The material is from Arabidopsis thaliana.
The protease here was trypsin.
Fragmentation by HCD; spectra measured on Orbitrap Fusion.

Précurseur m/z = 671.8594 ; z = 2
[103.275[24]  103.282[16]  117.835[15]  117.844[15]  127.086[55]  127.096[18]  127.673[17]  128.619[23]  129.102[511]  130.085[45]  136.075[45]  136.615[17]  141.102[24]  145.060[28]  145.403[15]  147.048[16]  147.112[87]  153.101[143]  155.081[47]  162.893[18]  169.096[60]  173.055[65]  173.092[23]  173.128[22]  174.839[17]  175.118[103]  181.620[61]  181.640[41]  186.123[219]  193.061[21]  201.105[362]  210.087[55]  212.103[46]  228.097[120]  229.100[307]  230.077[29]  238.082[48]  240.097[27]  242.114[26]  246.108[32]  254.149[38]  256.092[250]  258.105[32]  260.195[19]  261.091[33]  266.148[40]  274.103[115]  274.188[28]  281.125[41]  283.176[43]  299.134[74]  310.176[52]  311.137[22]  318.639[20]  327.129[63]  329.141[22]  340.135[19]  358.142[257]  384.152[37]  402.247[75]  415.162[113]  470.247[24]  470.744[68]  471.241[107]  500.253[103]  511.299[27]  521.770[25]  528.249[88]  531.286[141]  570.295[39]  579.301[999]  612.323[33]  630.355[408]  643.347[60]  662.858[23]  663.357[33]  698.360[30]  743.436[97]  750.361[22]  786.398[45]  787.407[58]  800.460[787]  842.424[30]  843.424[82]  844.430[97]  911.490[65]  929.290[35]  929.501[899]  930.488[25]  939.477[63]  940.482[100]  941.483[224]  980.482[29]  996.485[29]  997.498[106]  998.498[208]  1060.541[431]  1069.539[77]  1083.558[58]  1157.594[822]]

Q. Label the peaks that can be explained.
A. 175.118: y1, 274.188: y2, 402.247: y3, 531.286: y4, 630.355: y5, 743.436: y6, 800.460: y7, 929.501: y8, 1060.541: y9, 1157.594: y10, 579.301: y10++, 643.347: y11++, 186.123: b2, 283.176: b3, 471.241: b9++, 1069.539: b10, 911.490: y8-H2O, 521.770: y9-H2O++, 570.295: y10-H2O++, 169.096: b2-NH3, 266.148: b3-NH3, 662.858: precursor-H2O++, 201.105: PM-CO internal, 229.100: PM internal, 240.097: EQ-H2O internal, 258.105: EQ internal, 261.091: ME internal, 358.142: PME internal, 415.162: PMEG internal, 528.249: PMEGI internal, 663.357: precursor-H2O++ iso1

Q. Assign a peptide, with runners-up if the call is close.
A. GKPMEGIVEQVR (secure)

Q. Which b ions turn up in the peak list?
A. b2, b3, b9 and b10.